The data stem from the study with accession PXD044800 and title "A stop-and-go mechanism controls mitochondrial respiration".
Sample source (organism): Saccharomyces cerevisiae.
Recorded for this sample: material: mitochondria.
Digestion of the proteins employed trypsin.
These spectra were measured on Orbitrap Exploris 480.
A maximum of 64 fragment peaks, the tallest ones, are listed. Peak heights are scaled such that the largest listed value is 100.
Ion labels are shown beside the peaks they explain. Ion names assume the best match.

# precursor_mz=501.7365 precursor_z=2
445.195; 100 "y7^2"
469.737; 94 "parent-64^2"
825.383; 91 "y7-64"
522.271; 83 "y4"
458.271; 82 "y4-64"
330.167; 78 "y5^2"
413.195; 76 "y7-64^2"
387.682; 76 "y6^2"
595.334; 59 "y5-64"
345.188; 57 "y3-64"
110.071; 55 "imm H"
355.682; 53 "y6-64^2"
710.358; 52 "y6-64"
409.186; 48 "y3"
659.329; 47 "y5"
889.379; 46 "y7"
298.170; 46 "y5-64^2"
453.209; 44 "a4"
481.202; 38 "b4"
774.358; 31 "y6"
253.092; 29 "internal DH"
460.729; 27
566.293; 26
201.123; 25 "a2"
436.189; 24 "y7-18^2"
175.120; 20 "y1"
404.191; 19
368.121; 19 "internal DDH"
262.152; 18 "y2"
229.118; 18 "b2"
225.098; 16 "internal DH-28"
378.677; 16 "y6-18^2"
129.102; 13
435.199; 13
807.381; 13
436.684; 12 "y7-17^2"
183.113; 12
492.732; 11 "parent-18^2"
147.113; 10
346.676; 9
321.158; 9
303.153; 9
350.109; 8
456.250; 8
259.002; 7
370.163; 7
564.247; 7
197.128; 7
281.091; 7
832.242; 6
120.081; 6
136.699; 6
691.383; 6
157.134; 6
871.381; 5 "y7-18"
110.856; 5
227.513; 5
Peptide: IDDHIM[+15.9949]SR, confident
Modified residues: oxidation on M6; Formula: C40H67N13O15S; Theoretical neutral mass: 1001.4600 Da; Precursor mass error: -1.6 ppm; Matched intensity: 85%; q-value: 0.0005; Source protein: Large ribosomal subunit protein mL44 (MRPL3, P36516); Protein positions: 283-290; Organism: Saccharomyces cerevisiae; Termini: one end was not made by the enzyme